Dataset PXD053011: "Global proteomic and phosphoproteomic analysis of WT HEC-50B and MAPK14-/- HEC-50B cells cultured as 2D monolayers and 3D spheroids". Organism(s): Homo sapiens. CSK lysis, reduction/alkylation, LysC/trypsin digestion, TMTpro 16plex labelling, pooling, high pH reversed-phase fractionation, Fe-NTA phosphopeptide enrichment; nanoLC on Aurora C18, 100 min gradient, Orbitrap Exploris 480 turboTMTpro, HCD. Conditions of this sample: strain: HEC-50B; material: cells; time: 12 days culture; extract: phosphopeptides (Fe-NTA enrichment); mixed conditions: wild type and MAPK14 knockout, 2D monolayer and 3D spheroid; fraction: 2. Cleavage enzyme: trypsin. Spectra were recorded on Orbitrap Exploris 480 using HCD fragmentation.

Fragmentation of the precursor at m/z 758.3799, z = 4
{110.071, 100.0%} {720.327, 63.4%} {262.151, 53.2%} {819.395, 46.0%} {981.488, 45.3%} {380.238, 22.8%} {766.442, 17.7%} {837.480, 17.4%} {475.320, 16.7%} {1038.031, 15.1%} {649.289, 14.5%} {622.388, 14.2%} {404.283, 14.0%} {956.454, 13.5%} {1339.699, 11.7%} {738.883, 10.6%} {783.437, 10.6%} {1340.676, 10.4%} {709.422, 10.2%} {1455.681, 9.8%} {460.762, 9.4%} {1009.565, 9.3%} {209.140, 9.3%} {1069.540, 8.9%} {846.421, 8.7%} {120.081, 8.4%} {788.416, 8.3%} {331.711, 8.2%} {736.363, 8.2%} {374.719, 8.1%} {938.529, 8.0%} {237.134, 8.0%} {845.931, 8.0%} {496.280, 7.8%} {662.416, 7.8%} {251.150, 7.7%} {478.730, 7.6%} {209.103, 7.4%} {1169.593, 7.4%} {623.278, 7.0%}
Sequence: (tmtpro)-VAFSGATAC(cam)VAHVDGVDLHVANTGDSR
ID confidence: 99%
Modifications: a TMTpro tag on the N-terminus and carbamidomethylation on C9
Calculated monoisotopic mass: 3029.4950 Da
Explained intensity: 84%
Cleavages seen: 19 of 26
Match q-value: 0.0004
Stretches of unproven order: V10-A11, G15-D17, N22-D25, S26-R27
Assigned peaks:
110.071  H immonium
120.081  F immonium
209.103  internal AH
209.140  internal HV-CO
237.134  internal HV
251.150  internal LH
262.151  y2
404.283  b1
475.320  b2
478.730  y9++
622.388  b3
649.289  y6
709.422  b4
720.327  y7
738.883  b12++
766.442  b5
788.416  b13++
819.395  y8
837.480  b6
845.931  b14++
938.529  b7
956.454  y9
981.488  b17++
1009.565  b8
1038.031  b18++
1069.540  y10
1169.593  b9
1339.699  b11
1455.681  y14